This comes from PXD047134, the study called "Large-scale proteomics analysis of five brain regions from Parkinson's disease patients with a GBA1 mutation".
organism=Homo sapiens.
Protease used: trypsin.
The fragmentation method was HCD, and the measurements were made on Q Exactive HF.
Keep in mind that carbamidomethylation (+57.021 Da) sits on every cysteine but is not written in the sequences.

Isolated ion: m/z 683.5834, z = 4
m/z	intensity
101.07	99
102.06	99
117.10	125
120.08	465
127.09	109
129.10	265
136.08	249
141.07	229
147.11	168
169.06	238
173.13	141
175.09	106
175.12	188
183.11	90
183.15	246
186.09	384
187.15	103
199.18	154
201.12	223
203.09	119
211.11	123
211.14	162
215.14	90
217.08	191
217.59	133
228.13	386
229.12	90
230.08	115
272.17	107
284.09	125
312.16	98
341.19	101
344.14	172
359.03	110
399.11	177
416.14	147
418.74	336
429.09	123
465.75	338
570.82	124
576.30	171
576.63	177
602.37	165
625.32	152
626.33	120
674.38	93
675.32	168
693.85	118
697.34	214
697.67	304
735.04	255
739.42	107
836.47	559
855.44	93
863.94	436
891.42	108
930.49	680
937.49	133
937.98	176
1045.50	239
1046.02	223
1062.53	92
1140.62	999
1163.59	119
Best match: ANDDLLSEFPDKFGSCVPHTTRPK (0.90)
Modified residues: only the fixed ones; Chemical formula: C119H183N33O39S; Theoretical neutral mass: 2730.3072 Da; Matched intensity: 43%; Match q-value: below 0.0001; Residues whose order the peaks leave open: A1-N2, S7-E8, P10-K12, F13-V17, T20-P23
Fragment assignments: [(102.06, "imm. E"), (120.08, "imm. F"), (129.10, "y1-18"), (147.11, "y1"), (169.06, "b2-17"), (186.09, "b2"), (284.09, "b3-17"), (341.19, "int. PDK"), (344.14, "int. DDL"), (399.11, "b4-17"), (416.14, "b4"), (418.74, "y7(2+)"), (576.30, "y15(3+)"), (602.37, "y5"), (625.32, "y16(3+)"), (693.85, "y12(2+)"), (697.34, "y18(3+)"), (697.67, "y18(3+) iso1"), (735.04, "y19(3+)"), (739.42, "y6"), (836.47, "y7"), (855.44, "y15-17(2+)"), (863.94, "y15(2+)"), (937.49, "y16(2+)"), (1045.50, "y18(2+)")]